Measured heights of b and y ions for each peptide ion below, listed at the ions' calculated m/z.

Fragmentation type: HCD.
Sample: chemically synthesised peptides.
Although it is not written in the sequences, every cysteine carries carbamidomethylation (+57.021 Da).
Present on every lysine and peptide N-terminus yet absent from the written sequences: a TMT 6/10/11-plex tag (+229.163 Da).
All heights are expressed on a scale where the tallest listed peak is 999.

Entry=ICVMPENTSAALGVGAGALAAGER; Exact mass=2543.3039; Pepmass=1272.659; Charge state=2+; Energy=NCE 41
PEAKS
503.285	999 [b2]
602.353	460 [b3]
343.254	380 [b1]
733.394	300 [b4]
175.119	150 [y1]
1028.548	80 [y12]
872.458	70 [y10]
432.220	50 [y4]
361.183	40 [y3]
616.341	40 [y6]
744.400	40 [y8]
959.489	40 [b6]
1212.670	40 [y14]
687.378	30 [y7]
815.437	30 [y9]
1141.632	30 [y13]
971.527	20 [y11]
1073.532	20 [b7]
1283.707	20 [y15]
1370.739	20 [y16]
304.162	10 [y2]
1174.580	10 [b8]
1471.786	10 [y17]
1811.925	10 [y20]

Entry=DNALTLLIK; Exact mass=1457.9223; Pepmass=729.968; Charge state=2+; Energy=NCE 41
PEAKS
376.276	999 [y1]
744.409	849 [b5]
530.277	799 [b3]
857.493	649 [b6]
643.361	639 [b4]
489.360	589 [y2]
345.197	529 [b1]
970.577	529 [b7]
459.240	519 [b2]
602.444	460 [y3]
816.576	330 [y5]
715.528	280 [y4]
929.660	140 [y6]
1083.661	130 [b8]
1114.740	80 [y8]
1000.697	60 [y7]

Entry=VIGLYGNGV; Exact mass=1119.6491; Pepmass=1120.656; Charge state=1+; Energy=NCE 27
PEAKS
612.428	999 [b4]
775.492	869 [b5]
442.323	749 [b2]
329.239	509 [b1]
946.556	440 [b7]
499.344	400 [b3]
832.513	300 [b6]
792.425	220 [y8]
1003.577	220 [b8]
509.235	80 [y5]
679.341	30 [y7]
622.320	20 [y6]

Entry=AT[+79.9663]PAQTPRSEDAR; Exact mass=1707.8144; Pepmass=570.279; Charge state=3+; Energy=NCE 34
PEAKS
246.156	999 [y2]
614.307	290 [y11++]
732.340	180 [b11++]
733.359	120 [y6]
482.221	110 [b2]
175.119	60 [y1]
301.207	30 [b1]
415.709	20 [y7++]
466.233	20 [y8++]
650.311	20 [b4]
778.370	20 [b5]
361.183	10 [y3]
577.258	10 [y5]

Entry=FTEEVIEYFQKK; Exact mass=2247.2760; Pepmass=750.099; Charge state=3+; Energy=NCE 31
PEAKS
937.011	999 [b11++]
586.366	929 [y5++]
936.530	769 [y11++]
1077.567	689 [b7]
835.440	569 [b5]
736.371	440 [b4]
376.276	420 [y1]
377.239	410 [b1]
504.834	340 [y4++]
707.429	310 [y7++]
756.963	310 [y8++]
948.524	310 [b6]
1008.661	310 [y4]
821.484	300 [y9++]
650.887	280 [y6++]
861.592	250 [y3]
733.534	230 [y2]
886.006	230 [y10++]
431.300	200 [y3++]
607.329	200 [b3]
1171.724	190 [y5]
1240.630	170 [b8]
478.286	160 [b2]
367.270	120 [y2++]
1387.698	70 [b9]
1413.851	60 [y7]
1515.757	50 [b10]